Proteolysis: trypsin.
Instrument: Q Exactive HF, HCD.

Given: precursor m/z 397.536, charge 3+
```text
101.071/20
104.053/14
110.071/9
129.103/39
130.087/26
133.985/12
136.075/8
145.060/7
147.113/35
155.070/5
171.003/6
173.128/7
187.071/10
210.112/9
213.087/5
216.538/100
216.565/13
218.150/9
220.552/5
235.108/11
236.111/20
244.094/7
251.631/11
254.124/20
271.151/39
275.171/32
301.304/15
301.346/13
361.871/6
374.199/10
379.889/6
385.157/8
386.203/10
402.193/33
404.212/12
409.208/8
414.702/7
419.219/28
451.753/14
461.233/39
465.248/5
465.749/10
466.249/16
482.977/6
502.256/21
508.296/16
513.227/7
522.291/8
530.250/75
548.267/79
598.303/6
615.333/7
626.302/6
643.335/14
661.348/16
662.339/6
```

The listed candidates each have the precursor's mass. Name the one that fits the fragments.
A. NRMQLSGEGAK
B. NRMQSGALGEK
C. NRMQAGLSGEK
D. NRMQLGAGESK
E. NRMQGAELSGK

Answer: A
Matched b and y ions stand at 11 for A, 5 for B, 6 for C, 8 for D and 5 for E.

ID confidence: firm
Interpreted peaks: 101.07 [imm Q], 104.05 [imm M], 129.10 [y1-H2O], 130.09 [y1-NH3], 145.06 [internal-SG], 147.11 [y1], 187.07 [internal-GE], 218.15 [y2], 244.09 [internal-GEG], 254.12 [b2-NH3], 271.15 [b2], 275.17 [y3], 374.20 [a3], 386.20 [y4-H2O], 402.19 [b3], 404.21 [y4], 461.23 [y5], 502.26 [a4], 513.23 [b4-NH3], 530.25 [b4], 548.27 [y6], 626.30 [b5-NH3], 643.34 [b5], 661.35 [y7]